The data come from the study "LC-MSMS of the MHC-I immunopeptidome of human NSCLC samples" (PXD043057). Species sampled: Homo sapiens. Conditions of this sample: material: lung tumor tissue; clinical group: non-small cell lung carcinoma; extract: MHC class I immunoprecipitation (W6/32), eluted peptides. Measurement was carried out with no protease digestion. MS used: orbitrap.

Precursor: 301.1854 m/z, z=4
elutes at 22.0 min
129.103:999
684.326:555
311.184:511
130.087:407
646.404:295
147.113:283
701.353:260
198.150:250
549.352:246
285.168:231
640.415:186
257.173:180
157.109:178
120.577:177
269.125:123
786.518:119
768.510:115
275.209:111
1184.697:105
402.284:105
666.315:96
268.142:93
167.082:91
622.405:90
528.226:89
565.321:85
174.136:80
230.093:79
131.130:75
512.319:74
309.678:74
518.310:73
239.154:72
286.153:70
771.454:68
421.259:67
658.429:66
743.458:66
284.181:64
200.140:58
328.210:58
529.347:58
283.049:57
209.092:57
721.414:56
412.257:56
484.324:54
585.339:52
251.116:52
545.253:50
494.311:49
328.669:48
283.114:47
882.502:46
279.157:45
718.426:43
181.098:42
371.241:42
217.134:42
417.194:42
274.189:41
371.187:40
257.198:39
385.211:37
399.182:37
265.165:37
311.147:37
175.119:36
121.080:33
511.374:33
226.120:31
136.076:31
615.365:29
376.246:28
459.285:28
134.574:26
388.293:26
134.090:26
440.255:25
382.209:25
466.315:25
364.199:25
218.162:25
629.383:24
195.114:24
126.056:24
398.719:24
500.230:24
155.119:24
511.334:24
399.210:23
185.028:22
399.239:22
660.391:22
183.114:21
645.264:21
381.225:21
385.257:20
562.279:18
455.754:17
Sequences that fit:
- RQMERILKK [0.99]
Mods: none; Elemental formula: C51H96N18O13S; Calculated monoisotopic mass: 1200.7125 Da; Explained intensity: 43%; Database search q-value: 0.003; From protein: Protein FAM32A (FAM32A, Q9Y421); Position in protein: 72-80; Protein's organism: Homo sapiens
Ion assignments: 147.113 [y1] | 275.209 [y2] | 388.293 [y3] | 786.518 [y6] | 459.285 [y7^2] | 285.168 [b2] | 545.253 [b4] | 701.353 [b5] | 129.103 [y1-H2O] | 130.087 [y1-NH3] | 257.198 [y2-H2O] | 768.510 [y6-H2O] | 268.142 [b2-NH3] | 134.574 [b2-NH3^2] | 399.182 [b3-NH3] | 528.226 [b4-NH3] | 684.326 [b5-NH3] | 398.719 [b6-H2O^2] | 399.210 [b6-NH3^2] | 455.754 [b7-NH3^2] | 257.173 [a2] | 381.225 [ERI-H2O internal] | 399.239 [ERI internal] | 417.194 [MER internal] | 511.374 [RILK internal] | 512.319 [ERIL internal]